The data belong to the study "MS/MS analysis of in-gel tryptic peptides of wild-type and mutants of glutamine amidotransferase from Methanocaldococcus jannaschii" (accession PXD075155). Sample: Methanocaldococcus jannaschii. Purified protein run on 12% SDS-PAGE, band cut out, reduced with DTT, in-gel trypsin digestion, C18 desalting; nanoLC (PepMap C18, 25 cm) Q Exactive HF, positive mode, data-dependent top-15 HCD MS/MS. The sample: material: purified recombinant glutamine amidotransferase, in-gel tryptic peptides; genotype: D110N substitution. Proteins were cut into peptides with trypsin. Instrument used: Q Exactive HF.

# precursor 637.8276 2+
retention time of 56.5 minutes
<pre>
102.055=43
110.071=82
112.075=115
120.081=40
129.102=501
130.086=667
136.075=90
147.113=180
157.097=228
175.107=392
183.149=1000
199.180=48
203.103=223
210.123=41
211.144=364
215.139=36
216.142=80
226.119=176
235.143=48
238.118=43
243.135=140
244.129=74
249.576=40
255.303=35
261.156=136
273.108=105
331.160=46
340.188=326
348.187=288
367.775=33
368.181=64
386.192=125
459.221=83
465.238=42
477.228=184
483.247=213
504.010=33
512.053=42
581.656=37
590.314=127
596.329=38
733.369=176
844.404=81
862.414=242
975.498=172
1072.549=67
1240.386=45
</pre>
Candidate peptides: {"ERDVSAWLGNK": "55%", "another sequence or form": "45%"}
Measured neutral mass: 1273.641 Da
Fragment annotation: 130.086: y1-NH3 | 129.102: y1-H2O | 147.113: y1 | 261.156: y2 | 844.404: b7 | 244.129: y2-NH3 | 102.055: a1